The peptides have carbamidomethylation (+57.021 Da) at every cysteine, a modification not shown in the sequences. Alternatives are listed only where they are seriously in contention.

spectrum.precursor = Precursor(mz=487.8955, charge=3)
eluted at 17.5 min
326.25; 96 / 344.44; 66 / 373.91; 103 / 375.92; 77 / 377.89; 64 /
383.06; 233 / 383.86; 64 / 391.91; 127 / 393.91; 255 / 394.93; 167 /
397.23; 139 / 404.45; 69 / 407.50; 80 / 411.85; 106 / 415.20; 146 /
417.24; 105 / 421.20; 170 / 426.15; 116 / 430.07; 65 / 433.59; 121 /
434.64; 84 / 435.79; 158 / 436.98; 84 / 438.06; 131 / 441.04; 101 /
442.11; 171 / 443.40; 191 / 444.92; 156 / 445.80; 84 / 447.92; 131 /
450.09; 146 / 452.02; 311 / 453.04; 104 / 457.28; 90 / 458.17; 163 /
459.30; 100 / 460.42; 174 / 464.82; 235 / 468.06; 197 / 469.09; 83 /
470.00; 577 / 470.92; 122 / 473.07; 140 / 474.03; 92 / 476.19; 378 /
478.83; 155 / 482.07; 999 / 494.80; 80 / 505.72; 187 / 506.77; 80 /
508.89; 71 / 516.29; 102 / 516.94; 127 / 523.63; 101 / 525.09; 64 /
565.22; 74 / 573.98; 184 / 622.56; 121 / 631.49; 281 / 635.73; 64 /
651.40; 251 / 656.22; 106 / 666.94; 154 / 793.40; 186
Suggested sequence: EADDKDHYANKR (near certain)
Chemical formula: C60H92N20O23
Theoretical neutral mass: 1460.6644 Da
Error: +0.2 ppm
Intensity explained: 24%
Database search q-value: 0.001
Observed mass: 1460.665 Da
Order not fixed by the main ion series: D6-H7, Y8-A9, N10-R12
Peak annotations:
| m/z | ion |
|---|---|
| 417.24 | y3 |
| 651.40 | y5 |
| 452.02 | y7(2+) |
| 516.29 | y8(2+) |
| 573.98 | y9(2+) |
| 631.49 | y10(2+) |
| 666.94 | y11(2+) |
| 482.07 | parent-18(3+) |

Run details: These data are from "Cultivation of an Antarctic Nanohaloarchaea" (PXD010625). Conditions of this sample: run type: fraction series; organism: Candidatus Nanohaloarchaeum antarcticus with Halorubrum lacusprofundi (enrichment co-culture); material: cells (whole cell protein extract); extract: SDS-PAGE gel slice, in-gel trypsin digest; fraction: gel slice 175-315 kDa. Cleaved with trypsin. Acquisition was done on Orbitrap Fusion Lumos. Fragments were measured at unit resolution, so match them within 0.5 m/z.